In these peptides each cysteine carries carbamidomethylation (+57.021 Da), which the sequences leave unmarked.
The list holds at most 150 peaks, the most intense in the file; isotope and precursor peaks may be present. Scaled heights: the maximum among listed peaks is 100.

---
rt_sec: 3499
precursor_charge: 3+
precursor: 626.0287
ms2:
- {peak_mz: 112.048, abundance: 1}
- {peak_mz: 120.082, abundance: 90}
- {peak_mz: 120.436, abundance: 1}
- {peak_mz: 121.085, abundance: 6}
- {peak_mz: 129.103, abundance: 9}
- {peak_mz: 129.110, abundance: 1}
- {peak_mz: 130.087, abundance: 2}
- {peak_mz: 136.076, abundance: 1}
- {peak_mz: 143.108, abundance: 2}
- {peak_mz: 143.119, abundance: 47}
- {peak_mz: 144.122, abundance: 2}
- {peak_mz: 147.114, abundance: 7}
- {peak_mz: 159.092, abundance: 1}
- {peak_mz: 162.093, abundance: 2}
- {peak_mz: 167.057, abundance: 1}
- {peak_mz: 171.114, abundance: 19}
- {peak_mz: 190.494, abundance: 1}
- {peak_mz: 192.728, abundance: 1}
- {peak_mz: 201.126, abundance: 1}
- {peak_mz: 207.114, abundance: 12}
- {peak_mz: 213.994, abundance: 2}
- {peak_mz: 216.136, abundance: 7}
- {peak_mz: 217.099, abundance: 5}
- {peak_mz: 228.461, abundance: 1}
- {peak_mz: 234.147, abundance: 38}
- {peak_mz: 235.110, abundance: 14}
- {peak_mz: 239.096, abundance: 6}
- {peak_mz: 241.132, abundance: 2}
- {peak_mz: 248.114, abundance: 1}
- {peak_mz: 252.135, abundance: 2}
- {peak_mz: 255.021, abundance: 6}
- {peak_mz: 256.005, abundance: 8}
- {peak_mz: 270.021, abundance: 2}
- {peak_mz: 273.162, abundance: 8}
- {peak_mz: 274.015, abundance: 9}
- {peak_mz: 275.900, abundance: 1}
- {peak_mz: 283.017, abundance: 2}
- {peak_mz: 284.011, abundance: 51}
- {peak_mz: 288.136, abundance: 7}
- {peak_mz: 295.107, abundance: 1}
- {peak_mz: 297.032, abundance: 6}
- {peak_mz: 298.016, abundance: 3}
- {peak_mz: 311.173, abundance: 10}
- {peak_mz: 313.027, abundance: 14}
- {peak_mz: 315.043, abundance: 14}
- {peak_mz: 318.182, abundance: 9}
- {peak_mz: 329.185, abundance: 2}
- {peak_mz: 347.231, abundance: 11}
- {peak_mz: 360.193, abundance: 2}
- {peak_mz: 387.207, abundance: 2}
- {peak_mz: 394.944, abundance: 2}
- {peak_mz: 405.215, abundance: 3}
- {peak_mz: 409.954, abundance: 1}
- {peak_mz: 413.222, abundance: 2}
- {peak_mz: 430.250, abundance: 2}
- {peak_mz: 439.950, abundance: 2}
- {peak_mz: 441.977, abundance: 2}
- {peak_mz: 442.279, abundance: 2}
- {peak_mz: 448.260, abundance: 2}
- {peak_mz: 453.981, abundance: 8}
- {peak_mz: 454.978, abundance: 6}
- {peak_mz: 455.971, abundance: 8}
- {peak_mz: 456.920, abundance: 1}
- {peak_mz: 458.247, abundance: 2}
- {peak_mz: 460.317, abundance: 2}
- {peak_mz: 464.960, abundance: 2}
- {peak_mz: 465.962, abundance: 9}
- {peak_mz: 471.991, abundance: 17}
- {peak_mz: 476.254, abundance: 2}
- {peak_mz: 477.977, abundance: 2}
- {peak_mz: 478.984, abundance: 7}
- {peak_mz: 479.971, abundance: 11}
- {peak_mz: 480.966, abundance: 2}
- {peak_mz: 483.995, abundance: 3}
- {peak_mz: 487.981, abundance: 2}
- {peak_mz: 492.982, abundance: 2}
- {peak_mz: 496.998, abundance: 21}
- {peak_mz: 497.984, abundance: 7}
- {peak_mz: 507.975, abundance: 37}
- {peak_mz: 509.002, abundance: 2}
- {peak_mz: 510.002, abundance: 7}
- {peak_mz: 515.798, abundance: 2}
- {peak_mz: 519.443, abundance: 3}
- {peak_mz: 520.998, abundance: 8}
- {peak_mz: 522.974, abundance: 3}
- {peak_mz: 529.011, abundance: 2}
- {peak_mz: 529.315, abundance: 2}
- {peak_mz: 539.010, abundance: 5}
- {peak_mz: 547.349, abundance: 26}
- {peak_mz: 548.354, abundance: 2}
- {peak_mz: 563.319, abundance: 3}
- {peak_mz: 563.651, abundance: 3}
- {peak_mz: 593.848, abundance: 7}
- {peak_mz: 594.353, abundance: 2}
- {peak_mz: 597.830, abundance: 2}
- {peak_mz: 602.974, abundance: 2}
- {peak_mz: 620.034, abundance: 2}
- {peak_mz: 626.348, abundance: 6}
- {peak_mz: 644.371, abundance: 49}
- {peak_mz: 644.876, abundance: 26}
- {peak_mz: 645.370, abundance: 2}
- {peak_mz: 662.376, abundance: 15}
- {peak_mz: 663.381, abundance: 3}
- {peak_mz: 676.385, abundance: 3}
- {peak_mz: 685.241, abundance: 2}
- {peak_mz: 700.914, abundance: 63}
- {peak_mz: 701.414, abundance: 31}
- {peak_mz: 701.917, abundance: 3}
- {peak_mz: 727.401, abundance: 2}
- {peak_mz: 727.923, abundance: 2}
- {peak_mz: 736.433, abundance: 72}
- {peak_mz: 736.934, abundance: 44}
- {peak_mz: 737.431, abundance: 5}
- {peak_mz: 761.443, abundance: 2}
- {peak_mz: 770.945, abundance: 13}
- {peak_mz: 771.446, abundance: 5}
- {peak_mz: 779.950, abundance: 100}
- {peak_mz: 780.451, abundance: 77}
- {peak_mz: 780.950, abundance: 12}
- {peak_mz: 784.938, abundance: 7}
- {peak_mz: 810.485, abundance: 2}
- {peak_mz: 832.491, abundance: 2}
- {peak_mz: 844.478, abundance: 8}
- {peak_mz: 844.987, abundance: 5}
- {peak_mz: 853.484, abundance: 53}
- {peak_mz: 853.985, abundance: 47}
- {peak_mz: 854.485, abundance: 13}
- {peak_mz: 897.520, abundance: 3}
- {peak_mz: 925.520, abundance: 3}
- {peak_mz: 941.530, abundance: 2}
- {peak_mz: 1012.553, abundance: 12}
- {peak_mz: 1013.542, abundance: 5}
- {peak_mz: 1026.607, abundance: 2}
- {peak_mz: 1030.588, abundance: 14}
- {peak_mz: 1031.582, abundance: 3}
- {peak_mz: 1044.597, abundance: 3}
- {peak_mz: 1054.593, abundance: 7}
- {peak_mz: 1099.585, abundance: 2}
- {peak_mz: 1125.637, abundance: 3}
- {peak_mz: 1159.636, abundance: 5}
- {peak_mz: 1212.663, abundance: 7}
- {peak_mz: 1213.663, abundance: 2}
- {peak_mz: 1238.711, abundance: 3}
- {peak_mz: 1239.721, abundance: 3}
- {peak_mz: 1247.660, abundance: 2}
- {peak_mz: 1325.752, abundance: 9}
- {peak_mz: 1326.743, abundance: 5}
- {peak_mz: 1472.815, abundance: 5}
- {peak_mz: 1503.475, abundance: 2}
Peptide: GLFSAITRPTAVN[Deamidated]SLISK, probability 0.99
Elemental formula: C84H142N22O26
Calculated monoisotopic mass: 1875.0466 Da
Error: +9.4 ppm
Backbone bonds with an ion: 15 of 17
From protein: E3 UFM1-protein ligase 1 (UFL1, O94874)
Residues: 192-209
Species: Homo sapiens
Precursor neutral mass: 1875.064 Da
Marked peaks:
120.08 → imm F
121.09 → imm F isotope
129.10 → y1-H2O
130.09 → y1-NH3
143.12 → a2
144.12 → a2 isotope
147.11 → y1
171.11 → b2
201.13 → internal-SL
207.11 → internal-FS-CO
216.14 → y2-H2O
217.10 → internal-FS-H2O
234.15 → y2
235.11 → internal-FS
318.18 → b3
347.23 → y3
387.21 → b4-H2O
405.22 → b4
442.28 → internal-AITR
448.26 → a5
458.25 → b5-H2O
460.32 → y4
476.25 → b5
515.80 → y10^2
547.35 → y5
548.35 → y5 isotope
593.85 → y11^2
594.35 → y11^2 isotope
644.37 → y12^2
644.88 → y12^2 isotope
662.38 → y6
663.38 → y6 isotope
700.91 → y13^2
701.41 → y13^2 isotope
701.92 → y13^2 2nd isotope
727.92 → y14-NH3^2
736.43 → y14^2
736.93 → y14^2 isotope
737.43 → y14^2 2nd isotope
761.44 → y7
770.95 → y15-H2O^2
771.45 → y15-H2O^2 isotope
779.95 → y15^2
780.45 → y15^2 isotope
780.95 → y15^2 2nd isotope
832.49 → y8
844.48 → y16-H2O^2
844.99 → y16-H2O^2 isotope
853.48 → y16^2
853.99 → y16^2 isotope
854.49 → y16^2 2nd isotope
1030.59 → y10
1044.60 → b10

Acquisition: This one is from Homo sapiens. The digesting enzyme was trypsin. Fragmentation = HCD.